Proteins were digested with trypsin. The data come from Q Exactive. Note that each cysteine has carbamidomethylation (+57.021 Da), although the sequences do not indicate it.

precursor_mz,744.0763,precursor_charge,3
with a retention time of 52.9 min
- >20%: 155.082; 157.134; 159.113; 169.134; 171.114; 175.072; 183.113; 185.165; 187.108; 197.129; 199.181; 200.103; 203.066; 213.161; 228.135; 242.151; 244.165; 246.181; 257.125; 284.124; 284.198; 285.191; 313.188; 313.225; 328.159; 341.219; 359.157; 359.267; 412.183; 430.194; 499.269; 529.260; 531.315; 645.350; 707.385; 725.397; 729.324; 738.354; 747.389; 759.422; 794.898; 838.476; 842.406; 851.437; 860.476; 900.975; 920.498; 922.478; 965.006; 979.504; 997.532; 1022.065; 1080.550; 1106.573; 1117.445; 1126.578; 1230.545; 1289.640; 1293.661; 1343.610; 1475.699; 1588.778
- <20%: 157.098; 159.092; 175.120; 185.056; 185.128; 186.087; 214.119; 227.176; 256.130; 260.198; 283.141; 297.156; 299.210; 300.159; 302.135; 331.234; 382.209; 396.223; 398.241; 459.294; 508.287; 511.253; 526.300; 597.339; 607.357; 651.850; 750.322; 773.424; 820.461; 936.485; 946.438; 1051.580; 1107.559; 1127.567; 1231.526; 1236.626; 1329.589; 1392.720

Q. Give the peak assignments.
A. y2 +IK at 260.198, y3 +A at 331.234, y4 +Q at 459.294, y6 +NW at 759.422, y7 +Y at 922.478, y8 +G at 979.504, y9 +T at 1080.550, y11 +GV at 1236.626, y12 +G at 1293.661, y13 +V at 1392.720, b3 +GAA at 200.103, b4 +I at 313.188, b8 at 597.339, b10 +GA at 725.397, b11 +L at 838.476, b14 +VGG at 1051.580, y3-H2O at 313.225, b10-H2O at 707.385, b11-H2O at 820.461, a4 at 285.191, GAG internal at 186.087, GVG internal at 214.119, AGV internal at 228.135, AIG internal at 242.151, ALV internal at 284.198, VGAL internal at 341.219, WQAI internal at 499.269, W immonium at 159.092

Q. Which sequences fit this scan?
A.
1. GAAIGAGVGALVGGVTGYNWQAIK	0.99
Probably mixed in: DSVGAVILGEYEHISEGDIVK (3+), giving b2 at 203.066, y2 at 246.181, b3 at 302.135, b4 at 359.157, y3 at 359.267, b5 at 430.194, b6 at 529.260, y5 at 531.315, y7 at 747.389, y8 at 860.476, y9 at 997.532, y10 at 1126.578, y11 at 1289.640, y13 at 1475.699